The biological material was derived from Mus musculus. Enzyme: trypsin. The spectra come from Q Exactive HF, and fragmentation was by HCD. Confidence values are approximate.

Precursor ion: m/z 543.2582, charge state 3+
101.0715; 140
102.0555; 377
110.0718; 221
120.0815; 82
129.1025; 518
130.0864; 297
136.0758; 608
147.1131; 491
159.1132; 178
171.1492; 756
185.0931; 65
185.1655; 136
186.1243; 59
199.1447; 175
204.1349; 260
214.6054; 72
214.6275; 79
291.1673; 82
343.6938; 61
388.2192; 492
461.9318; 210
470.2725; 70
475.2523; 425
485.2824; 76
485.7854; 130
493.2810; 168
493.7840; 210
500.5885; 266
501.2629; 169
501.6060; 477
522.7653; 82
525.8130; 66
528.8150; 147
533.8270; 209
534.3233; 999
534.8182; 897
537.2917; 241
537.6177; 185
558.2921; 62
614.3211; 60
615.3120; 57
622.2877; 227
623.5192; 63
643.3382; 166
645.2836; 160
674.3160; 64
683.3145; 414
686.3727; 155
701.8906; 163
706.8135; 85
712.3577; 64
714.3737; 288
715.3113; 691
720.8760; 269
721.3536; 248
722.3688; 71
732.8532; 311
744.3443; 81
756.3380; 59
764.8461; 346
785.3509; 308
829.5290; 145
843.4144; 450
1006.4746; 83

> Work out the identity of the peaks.
147.1131 = y1; 204.1349 = y2; 291.1673 = y3; 388.2192 = y4; 475.2523 = y5; 622.2877 = y6; 785.3509 = y7; 715.3113 = y13++; 764.8461 = y14++; 199.1447 = b2; 643.3382 = b6; 714.3737 = b7; 843.4144 = b8; 1006.4746 = b9; 129.1025 = y1-H2O; 130.0864 = y1-NH3; 186.1243 = y2-H2O; 558.2921 = y6-CH4SO; 721.3536 = y7-CH4SO; 683.3145 = y13-CH4SO++; 732.8532 = y14-CH4SO++; 756.3380 = y14-NH3++; 171.1492 = a2; 185.0931 = internal SP; 102.0555 = imm. E; 136.0758 = imm. Y

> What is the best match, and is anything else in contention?
VVCRANAEYM(+15.99)SPSGK
Certainty: 99%

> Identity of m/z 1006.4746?
It is b9 at m/z 1006.4746: the first 9 residues (VVCRANAEY), charge 1+.

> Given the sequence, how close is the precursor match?
Calculated m/z: 543.2571; error: +2.1 ppm.